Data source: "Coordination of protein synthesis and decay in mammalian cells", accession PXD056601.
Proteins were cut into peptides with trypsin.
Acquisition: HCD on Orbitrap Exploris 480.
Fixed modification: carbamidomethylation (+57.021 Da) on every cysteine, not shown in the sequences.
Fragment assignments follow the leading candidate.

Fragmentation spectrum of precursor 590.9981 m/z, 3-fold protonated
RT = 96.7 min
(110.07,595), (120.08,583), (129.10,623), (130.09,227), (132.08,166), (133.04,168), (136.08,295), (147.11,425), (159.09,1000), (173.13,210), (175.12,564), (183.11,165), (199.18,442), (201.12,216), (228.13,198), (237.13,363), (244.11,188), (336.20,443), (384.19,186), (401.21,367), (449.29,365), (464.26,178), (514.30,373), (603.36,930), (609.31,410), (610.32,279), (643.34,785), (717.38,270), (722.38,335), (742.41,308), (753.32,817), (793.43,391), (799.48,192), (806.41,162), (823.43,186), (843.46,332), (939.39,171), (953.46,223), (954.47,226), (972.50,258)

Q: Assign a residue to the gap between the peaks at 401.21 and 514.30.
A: The match is leucine or isoleucine (L/I): gap 113.09, residue mass 113.08.

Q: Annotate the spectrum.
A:
175.12	y1
401.21	y3
514.30	y4
643.34	y5
742.41	y6
843.46	y7
972.50	y8
237.13	b2
336.20	b3
449.29	b4
603.36	b6
799.48	b8
384.19	y3-NH3
173.13	internal TV-CO
183.11	internal TV-H2O
201.12	internal TV
110.07	imm H

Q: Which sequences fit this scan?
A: VHVLPGPVETVELPER (confidence 99%)

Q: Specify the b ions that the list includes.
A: b2, b3, b4, b6 and b8.

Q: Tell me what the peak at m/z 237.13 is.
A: m/z 237.13 is identified as b2, representing the first 2 residues (VH), charge 1+.

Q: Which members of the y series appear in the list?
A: y1, y3, y4, y5, y6, y7 and y8.

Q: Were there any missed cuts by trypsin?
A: Count: 0.